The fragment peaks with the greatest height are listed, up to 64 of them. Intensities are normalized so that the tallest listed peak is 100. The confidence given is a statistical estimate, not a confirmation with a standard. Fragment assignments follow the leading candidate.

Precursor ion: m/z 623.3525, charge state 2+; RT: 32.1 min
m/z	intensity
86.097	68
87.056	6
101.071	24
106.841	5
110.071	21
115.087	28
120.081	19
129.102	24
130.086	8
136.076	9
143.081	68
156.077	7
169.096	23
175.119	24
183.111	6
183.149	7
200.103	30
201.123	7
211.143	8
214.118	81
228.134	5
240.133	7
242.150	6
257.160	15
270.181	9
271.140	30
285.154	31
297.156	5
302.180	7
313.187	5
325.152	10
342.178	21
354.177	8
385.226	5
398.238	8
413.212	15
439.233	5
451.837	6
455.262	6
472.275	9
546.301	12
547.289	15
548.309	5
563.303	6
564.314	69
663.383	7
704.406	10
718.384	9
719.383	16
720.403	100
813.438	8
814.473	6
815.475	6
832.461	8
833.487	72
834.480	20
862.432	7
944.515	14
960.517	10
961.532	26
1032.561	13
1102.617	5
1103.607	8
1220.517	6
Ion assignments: 175.119: y1 +R, 564.314: y4 +P[Oxidation]LY, 663.383: y5 +V, 720.403: y6 +G, 833.487: y7 +L, 143.081: b2 +AA, 214.118: b3 +A, 285.154: b4 +A, 413.212: b5 +Q, 546.301: y4-H2O, 547.289: y4-NH3, 944.515: y8-NH3, 115.087: a2, 257.160: a4, 200.103: internal-AQ, 242.150: internal-QL, 270.181: internal-LGV, 271.140: internal-AAQ, 313.187: internal-AQL, 342.178: internal-AAAQ, 398.238: internal-QLGV, 86.097: immonium L/I, 101.071: immonium Q, 136.076: immonium Y
Leading candidate: AAAAQLGVP[Oxidation]LYR [weak, 60%]; or none of these [weak, 40%]
Measured neutral mass: 1244.690 Da

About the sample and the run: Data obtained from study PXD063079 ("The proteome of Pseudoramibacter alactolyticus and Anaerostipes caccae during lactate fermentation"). The study covers Anaerostipes caccae and Pseudoramibacter alactolyticus. The sample: material: cells; time: mid-exponential phase. The proteins were cleaved with trypsin. Which instrument and fragmentation? Q Exactive and HCD.